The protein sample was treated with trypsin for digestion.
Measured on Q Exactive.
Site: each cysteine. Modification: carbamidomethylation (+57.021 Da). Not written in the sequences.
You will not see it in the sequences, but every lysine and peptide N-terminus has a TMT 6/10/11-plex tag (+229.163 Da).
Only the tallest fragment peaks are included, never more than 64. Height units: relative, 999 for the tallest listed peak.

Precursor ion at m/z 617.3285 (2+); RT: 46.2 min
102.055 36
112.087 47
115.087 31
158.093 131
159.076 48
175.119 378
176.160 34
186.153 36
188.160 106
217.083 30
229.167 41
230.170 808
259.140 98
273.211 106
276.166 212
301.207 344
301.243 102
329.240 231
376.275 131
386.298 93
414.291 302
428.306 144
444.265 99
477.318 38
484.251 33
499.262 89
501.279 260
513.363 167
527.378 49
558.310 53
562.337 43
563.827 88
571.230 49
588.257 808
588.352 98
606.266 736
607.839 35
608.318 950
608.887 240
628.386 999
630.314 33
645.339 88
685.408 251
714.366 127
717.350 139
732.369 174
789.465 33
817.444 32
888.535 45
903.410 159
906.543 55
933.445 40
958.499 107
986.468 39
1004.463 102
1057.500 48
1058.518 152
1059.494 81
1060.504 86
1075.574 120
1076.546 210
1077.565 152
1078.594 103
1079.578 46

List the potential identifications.
  ALVDGP(ox)CTR	90%

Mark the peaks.
112.087 [immonium R-NH3] | 158.093 [y1-NH3] | 175.119 [y1] | 230.170 [intact tag] | 259.140 [y2-NH3] | 273.211 [a1] | 276.166 [y2] | 301.207 [b1] | 386.298 [a2] | 414.291 [b2] | 513.363 [b3] | 588.257 [y5-H2O] | 606.266 [y5] | 608.318 [precursor-H2O^2+] | 628.386 [b4] | 685.408 [b5] | 933.445 [y8]

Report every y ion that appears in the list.
y1, y2, y5 and y8.

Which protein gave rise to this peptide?
Large ribosomal subunit protein eL14 (Rpl14, Q9CR57), residues 36 to 44; it is shared, with other genes numbering 1.